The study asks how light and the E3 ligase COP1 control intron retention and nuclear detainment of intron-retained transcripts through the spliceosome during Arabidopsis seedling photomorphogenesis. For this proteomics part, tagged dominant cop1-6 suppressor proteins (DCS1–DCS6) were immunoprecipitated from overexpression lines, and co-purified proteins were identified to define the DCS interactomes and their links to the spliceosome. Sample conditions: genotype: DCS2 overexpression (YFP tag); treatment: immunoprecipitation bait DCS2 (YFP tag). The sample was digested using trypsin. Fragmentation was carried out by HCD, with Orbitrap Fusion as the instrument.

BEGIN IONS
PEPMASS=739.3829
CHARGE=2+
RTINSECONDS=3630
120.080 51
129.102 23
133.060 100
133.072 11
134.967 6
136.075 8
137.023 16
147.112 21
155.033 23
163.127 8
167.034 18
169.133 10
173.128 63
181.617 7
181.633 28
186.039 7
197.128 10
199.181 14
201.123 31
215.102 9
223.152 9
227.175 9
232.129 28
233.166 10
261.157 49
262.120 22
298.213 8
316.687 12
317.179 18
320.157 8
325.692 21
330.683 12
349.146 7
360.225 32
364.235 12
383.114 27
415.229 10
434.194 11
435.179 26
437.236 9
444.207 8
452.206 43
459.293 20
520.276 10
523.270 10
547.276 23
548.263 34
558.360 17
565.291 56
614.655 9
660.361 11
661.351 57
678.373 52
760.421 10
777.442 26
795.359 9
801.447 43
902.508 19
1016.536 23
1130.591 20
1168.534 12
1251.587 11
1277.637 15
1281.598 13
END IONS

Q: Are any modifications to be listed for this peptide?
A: No, none.

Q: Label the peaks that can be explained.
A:
120.08,immonium F
129.10,y1-H2O
147.11,y1
173.13,a2
201.12,b2
261.16,y2
298.21,int(VVV)
360.23,y3
459.29,y4
558.36,y5
801.45,y8
902.51,y9
1016.54,y10
1130.59,y11
1277.64,y12

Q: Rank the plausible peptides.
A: SIFNNTGGEVVVNK
How sure: 0.99

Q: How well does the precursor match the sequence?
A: The theoretical m/z is 739.3859, which gives an error of -4.1 ppm.

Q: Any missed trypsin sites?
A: None.